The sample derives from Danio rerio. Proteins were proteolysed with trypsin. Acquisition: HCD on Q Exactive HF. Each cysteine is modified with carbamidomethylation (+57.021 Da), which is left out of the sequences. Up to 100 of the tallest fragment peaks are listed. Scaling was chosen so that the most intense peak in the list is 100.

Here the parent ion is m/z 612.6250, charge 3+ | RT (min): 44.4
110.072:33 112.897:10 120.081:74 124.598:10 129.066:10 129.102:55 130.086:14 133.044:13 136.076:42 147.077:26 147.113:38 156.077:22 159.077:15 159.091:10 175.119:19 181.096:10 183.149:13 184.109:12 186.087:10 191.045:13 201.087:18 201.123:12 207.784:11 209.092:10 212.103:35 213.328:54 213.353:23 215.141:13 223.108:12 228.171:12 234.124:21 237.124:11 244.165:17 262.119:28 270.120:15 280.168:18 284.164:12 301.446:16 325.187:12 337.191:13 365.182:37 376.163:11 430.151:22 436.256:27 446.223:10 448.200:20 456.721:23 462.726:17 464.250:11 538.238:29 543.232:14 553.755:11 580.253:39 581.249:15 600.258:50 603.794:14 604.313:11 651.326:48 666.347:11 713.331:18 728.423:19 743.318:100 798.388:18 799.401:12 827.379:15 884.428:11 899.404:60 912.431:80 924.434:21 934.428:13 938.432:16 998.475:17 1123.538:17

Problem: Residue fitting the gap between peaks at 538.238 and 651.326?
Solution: With a residue mass of 113.084, leucine or isoleucine (L/I) matches the gap of 113.088.

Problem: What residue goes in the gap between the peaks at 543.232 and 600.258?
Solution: The gap is 57.026, which matches glycine (G), residue mass 57.021.

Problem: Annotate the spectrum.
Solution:
imm(H) 110.072
imm(F) 120.081
imm(C(cam)) 133.044
y1+ 156.077
y2+ 270.120
internal-PNI 325.187
y3+ 430.151
b7-NH3++ 448.200
b7++ 456.721
y8++ 462.726
b4+ 538.238
y4+ 543.232
b9-NH3++ 553.755
y5+ 600.258
b5+ 651.326
y6+ 713.331
b6+ 798.388
y7+ 827.379
b7+ 912.431
y8+ 924.434
b9+ 1123.538

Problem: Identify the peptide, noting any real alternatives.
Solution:
* RHDEIFNPNIGICNH, probability 0.99

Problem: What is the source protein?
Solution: Olfactomedin-4 isoform X2 (olfm4.1, A0AC58HP63), residues 175 to 189; the same sequence is also encoded elsewhere (other genes: 1).

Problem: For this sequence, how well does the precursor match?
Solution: Calculated m/z 612.6250 implies an error of -0.1 ppm.